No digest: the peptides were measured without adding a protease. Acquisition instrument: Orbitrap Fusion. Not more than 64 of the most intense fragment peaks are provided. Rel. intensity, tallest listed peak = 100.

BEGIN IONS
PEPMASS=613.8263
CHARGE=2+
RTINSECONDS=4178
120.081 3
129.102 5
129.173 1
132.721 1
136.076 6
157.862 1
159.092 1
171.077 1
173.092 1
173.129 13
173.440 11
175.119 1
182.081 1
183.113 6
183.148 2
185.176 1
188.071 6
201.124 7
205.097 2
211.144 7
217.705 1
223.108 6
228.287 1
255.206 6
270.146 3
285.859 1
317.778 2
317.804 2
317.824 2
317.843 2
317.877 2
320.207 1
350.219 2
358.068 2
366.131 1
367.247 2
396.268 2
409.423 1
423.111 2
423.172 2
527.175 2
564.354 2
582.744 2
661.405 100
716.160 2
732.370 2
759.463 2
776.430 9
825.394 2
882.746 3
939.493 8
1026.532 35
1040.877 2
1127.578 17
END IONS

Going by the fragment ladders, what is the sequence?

The precursor sits at m/z 613.8263 with charge 2+, so the neutral mass is 1225.638 Da.

y ions read from the C-terminal end; the starting point is water plus a proton (19.018):
y1 182.081: +163.063 = Y
y 564.354: +382.273 = a gap that this step does not resolve
y 661.405: +97.051 = P
y 776.430: +115.025 = D
y 939.493: +163.063 = Y
y 1026.532: +87.039 = S
y 1127.578: +101.046 = T
Difference between MH+ and the last y ion: 99.07 = V

Reading, N- to C-terminus: VTSYDP[382.273 Da]Y (unresolved stretches are given as masses).

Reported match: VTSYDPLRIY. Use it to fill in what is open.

382.273 = LRI (calculated 382.269)
The peptide's calculated mass is 1225.634 Da.

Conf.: 0.99
Ion assignments:
- immonium Y, 136.08
- a2, 173.13
- y1, 182.08
- b2-H2O, 183.11
- PL-CO internal, 183.15
- b2, 201.12
- PL internal, 211.14
- b3-H2O, 270.15
- SYD internal, 366.13
- PLR internal, 367.25
- y4, 564.35
- y5, 661.41
- y6, 776.43
- y7, 939.49
- y8, 1026.53
- y9, 1127.58